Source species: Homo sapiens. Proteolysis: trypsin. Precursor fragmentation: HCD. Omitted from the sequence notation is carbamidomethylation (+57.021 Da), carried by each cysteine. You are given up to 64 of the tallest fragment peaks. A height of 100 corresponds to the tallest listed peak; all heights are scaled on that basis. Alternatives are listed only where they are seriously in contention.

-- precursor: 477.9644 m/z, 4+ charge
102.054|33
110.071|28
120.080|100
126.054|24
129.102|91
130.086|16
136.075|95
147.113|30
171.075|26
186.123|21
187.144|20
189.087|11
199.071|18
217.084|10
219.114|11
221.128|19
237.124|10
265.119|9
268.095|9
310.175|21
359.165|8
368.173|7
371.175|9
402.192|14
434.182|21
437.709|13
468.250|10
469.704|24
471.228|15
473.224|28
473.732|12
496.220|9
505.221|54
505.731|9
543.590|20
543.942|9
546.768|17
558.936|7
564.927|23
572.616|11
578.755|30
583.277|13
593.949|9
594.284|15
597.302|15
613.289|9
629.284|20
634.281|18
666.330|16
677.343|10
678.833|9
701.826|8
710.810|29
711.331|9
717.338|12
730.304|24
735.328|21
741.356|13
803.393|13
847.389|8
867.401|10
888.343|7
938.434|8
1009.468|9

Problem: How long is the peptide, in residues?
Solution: It contains 17 residues.

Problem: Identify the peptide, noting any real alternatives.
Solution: ESSGKYTFAAHM(ox)DGTYK
Certainty: almost certain, 99%

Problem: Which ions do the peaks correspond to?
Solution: 102.054 = a1; 110.071 = immonium H; 120.080 = immonium F; 129.102 = y1-18; 130.086 = y1-17; 136.075 = immonium Y; 147.113 = y1; 186.123 = int. GK; 189.087 = a2; 199.071 = b2-18; 217.084 = b2; 219.114 = int. FA; 237.124 = int. YT-28; 265.119 = int. YT; 310.175 = y2; 368.173 = b7-18(2+); 402.192 = y14(4+); 434.182 = y7(2+); 437.709 = y8-64(2+); 468.250 = y4; 469.704 = y8(2+); 471.228 = b5-18; 473.224 = y9-64(2+); 496.220 = y9-18(2+); 505.221 = y9(2+); 564.927 = y15(3+); 578.755 = y10(2+); 583.277 = y5; 593.949 = y16(3+); 594.284 = y16(3+) iso1; 629.284 = y11(2+); 634.281 = b6-18; 710.810 = y12(2+); 730.304 = y6; 735.328 = b7-18